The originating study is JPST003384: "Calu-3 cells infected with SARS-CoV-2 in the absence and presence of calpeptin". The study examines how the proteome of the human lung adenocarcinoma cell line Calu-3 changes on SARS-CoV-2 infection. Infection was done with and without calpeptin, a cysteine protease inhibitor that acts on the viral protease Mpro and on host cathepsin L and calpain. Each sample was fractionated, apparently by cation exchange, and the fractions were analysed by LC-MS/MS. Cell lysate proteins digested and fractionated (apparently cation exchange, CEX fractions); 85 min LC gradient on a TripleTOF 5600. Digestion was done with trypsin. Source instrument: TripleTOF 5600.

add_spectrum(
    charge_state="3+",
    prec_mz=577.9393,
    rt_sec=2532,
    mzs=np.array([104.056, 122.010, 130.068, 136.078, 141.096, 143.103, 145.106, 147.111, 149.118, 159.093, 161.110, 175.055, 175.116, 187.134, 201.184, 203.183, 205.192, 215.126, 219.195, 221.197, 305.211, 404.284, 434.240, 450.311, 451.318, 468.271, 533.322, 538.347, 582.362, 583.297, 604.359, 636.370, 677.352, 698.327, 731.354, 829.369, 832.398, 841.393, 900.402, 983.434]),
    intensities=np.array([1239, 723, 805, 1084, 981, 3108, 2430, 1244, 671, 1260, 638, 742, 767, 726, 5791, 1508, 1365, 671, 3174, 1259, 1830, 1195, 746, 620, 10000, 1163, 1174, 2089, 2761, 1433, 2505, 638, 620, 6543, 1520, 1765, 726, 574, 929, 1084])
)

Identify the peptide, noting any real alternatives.
[iTRAQ8plex]-YDDMATC[Methylthio]MK[iTRAQ8plex]
Match confidence: confident, 99%

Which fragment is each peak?
104.056: Imm-M
136.078: Imm-Y
305.211: whole tag
451.318: y1
468.271: b1
582.362: y2
583.297: b2
698.327: b3
731.354: y3
829.369: b4
832.398: y4
900.402: b5
983.434: b6-H2O

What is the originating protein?
14-3-3 protein theta (YWHAQ, P27348), residues 19 to 27.

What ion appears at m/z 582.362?
m/z 582.362 is labelled y2, which refers to the last 2 residues (MK), charge 1+.